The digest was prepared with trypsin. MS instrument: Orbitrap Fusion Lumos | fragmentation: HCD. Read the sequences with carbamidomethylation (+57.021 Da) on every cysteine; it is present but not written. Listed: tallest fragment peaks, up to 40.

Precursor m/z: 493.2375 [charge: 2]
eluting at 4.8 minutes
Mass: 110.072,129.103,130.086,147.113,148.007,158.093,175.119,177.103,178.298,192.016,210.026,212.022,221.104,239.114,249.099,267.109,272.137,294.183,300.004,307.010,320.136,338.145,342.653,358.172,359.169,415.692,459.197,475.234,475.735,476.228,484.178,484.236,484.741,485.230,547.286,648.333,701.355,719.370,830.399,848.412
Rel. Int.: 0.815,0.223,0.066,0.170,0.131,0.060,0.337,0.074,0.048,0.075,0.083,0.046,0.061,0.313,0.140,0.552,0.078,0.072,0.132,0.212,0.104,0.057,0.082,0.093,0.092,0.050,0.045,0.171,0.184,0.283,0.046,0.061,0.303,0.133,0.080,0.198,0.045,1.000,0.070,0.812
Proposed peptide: HEATTAAER
Confidence: confident, 99%
Competing matches: none in contention
Modified residues: none; Formula: C39H64N14O16; Error: -2.1 ppm; Bond coverage: 5 of 8; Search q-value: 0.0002
Ion assignments:
ion	m/z
imm. H	110.072
y1-NH3	158.093
y1	175.119
a2	239.114
b2-H2O	249.099
b2	267.109
b3-H2O	320.136
b3	338.145
y3-NH3	358.172
prec-H2O(2+)	484.236
y5	547.286
y6	648.333
y7-H2O	701.355
y7	719.370
y8-H2O	830.399
y8	848.412